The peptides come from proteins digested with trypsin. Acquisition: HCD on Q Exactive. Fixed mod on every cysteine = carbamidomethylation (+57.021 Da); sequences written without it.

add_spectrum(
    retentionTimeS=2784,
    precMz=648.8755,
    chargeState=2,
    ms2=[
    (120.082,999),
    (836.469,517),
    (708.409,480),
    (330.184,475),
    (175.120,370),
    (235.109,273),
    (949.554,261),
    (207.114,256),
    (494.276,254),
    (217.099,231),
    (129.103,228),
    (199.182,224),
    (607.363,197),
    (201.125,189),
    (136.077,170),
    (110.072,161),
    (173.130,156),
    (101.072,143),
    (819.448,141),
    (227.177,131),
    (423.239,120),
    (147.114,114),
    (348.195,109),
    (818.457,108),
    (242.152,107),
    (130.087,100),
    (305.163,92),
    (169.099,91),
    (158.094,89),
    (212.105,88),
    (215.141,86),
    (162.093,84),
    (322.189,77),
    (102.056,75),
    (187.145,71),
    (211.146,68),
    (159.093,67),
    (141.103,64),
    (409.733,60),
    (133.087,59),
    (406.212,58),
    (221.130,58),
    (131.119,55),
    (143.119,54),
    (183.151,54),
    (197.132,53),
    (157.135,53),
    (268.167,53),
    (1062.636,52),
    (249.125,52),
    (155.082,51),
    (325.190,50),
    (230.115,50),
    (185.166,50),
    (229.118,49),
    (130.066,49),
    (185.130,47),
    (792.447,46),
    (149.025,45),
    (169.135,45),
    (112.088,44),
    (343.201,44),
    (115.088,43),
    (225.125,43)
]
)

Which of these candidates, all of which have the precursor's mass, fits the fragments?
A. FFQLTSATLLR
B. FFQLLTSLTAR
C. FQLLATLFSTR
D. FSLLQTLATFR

D (FSLLQTLATFR).

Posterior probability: 0.99
Assigned peaks: 101.072 imm. Q, 112.088 imm. R-NH3, 120.082 imm. F, 157.135 int. LA-CO, 158.094 y1-NH3, 173.130 int. SL-CO, 175.120 y1, 185.130 int. LA, 187.145 int. TL-CO, 197.132 int. TL-H2O, 199.182 int. LL-CO, 201.125 int. SL, 207.114 a2, 212.105 int. QT-H2O, 215.141 int. TL, 217.099 b2-H2O, 221.130 int. TF-CO, 227.177 int. LL, 230.115 int. QT, 235.109 b2, 242.152 int. LQ, 249.125 int. TF, 305.163 y2-NH3, 322.189 y2, 325.190 int. LQT-H2O, 330.184 b3-H2O, 343.201 int. LQT, 348.195 b3, 406.212 y3-NH3, 409.733 y7-H2O²⁺, 423.239 y3, 494.276 y4, 607.363 y5, 708.409 y6, 818.457 y7-H2O, 819.448 y7-NH3, 836.469 y7, 949.554 y8, 1062.636 y9